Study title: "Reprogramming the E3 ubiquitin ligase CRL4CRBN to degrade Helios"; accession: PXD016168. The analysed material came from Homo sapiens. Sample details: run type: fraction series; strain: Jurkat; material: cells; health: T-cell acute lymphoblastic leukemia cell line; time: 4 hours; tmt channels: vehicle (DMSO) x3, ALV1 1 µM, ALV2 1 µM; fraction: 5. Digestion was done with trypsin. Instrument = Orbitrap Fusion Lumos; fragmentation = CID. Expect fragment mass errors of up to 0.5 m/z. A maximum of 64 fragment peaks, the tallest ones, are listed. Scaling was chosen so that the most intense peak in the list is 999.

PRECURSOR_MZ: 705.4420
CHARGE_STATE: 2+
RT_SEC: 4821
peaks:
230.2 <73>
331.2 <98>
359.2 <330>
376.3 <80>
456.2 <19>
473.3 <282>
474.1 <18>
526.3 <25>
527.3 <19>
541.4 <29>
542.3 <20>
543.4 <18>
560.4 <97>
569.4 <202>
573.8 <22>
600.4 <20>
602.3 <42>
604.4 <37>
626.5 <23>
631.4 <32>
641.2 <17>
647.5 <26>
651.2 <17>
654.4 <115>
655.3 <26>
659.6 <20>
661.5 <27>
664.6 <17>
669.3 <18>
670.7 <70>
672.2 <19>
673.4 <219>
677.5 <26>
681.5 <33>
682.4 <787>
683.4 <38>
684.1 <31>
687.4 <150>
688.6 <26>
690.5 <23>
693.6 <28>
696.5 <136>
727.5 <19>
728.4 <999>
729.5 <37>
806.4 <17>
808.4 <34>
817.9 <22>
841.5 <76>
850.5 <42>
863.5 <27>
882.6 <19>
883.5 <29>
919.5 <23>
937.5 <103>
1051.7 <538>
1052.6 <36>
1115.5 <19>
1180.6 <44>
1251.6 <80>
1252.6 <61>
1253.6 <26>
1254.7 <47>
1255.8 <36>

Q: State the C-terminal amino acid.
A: It is lysine (K).

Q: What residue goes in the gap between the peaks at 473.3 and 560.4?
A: Difference 87.1, in line with serine (S) (residue mass 87.0).

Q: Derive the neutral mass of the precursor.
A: In daltons, 1408.869, from (m/z − 1.00728) × 2.

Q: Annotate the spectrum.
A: 376.3 (y1) | 473.3 (y2) | 560.4 (y3) | 631.4 (y4) | 728.4 (y5) | 841.5 (y6) | 1051.7 (y8) | 526.3 (y8^2) | 359.2 (b1) | 569.4 (b3) | 682.4 (b4) | 850.5 (b6) | 937.5 (b7) | 919.5 (b7-H2O) | 331.2 (a1) | 541.4 (a3) | 654.4 (a4) | 696.5 (precursor-H2O^2) | 683.4 (b4+i) | 729.5 (y5+i) | 1052.6 (y8+i)

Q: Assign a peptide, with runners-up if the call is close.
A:
- [+229.1629]-EPLIPASPK[+229.1629], 99%

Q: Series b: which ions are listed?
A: b1, b3, b4, b6 and b7.

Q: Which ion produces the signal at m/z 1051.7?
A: The peak at m/z 1051.7 belongs to y8, i.e. the last 8 residues (PLIPASPK), charge 1+.

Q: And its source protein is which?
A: FH1/FH2 domain-containing protein 1 (FHOD1, Q9Y613), residues 517 to 525.

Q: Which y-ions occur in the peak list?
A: y1, y2, y3, y4, y5, y6 and y8.